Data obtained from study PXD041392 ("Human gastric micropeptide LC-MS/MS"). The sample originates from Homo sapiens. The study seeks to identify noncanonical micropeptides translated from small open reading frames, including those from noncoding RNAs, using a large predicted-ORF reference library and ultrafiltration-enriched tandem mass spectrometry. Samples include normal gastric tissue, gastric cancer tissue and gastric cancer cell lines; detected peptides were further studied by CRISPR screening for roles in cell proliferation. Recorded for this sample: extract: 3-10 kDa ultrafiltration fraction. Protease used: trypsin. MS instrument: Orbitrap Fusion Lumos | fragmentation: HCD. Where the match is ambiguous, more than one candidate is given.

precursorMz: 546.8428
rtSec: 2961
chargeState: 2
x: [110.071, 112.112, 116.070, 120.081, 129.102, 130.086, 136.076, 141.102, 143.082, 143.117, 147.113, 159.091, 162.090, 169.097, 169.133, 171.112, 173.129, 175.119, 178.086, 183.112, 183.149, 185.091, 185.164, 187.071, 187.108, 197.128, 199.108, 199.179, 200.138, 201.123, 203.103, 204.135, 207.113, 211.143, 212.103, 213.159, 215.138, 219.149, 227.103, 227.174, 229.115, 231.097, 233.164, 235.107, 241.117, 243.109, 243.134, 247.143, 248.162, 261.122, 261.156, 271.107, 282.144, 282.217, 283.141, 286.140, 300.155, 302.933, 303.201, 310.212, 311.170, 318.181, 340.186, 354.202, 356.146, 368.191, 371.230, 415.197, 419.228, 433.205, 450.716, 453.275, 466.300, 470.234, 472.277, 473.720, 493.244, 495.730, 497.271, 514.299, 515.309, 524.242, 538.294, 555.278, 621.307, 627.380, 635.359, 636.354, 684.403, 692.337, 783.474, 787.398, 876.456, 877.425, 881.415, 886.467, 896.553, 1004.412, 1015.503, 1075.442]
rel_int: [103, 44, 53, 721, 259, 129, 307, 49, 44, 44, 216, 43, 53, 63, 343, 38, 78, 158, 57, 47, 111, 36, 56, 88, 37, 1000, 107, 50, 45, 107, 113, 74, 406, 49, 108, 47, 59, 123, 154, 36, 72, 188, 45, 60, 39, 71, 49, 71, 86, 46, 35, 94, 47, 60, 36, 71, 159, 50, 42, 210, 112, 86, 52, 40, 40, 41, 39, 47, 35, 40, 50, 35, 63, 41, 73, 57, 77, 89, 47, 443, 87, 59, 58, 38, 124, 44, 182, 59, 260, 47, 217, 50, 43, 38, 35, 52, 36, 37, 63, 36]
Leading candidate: [Delta:H(2)C(2)]-IGIVGLPNVGK, probability 90%
Modified residues: an acetaldehyde adduct on the N-terminus | Intensity explained: 36% | Bonds covered: 8 of 10 | Species: Homo sapiens | Residues the ladder does not order: I1-G2, P7-N8
Fragment annotation: y(1) = 147.113, y(2) = 204.135, y(3) = 303.201, y(5) = 514.299, y(6) = 627.380, y(7) = 684.403, y(8) = 783.474, y(9) = 896.553, b(2) = 197.128, b(3) = 310.212, b(5) = 466.300, y(1)-H2O = 129.102, y(1)-NH3 = 130.086, y(2)-NH3 = 187.108, y(5)-NH3 = 497.271, a(1) = 112.112, a(2) = 169.133, a(3) = 282.217, PNV internal = 311.170, PNVG internal = 368.191